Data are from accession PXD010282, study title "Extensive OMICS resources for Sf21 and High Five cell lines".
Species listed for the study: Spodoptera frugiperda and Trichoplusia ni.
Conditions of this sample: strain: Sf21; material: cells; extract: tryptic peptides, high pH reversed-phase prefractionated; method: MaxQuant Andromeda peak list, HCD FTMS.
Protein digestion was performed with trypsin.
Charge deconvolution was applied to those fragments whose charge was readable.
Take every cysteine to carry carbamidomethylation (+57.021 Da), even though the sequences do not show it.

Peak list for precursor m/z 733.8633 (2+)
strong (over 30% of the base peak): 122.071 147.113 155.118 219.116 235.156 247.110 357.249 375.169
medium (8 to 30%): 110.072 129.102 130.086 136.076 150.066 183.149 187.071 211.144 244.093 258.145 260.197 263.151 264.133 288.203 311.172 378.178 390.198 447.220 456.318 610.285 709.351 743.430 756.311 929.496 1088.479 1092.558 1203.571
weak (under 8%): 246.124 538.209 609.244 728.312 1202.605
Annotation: {"147.113": "y1 +K", "260.197": "y2 +I", "357.249": "y3 +P", "456.318": "y4 +V", "743.430": "y7 +GTE", "929.496": "y9 +GE", "1092.558": "y10 +Y", "247.110": "b2 +M[+15.9949]V", "375.169": "b3 +Q", "129.102": "y1-H2O", "130.086": "y1-NH3", "1202.605": "y11-H2O", "311.172": "b3-CH4SO", "219.116": "a2", "183.149": "int PI-CO", "187.071": "int GE", "211.144": "int PI", "244.093": "int GEG", "136.076": "imm Y"}
Leading candidate: M[+15.9949]VQYGEGTEVPIK (prob. 99%)
Chemical formula: C64H103N15O22S | Mass error: -0.2 ppm | Matched intensity: 64% | Bond coverage: 8 of 12 | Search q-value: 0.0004 | Precursor neutral mass: 1465.712 Da | Stretches of unproven order: M1-V2, G5-E6, G7-E9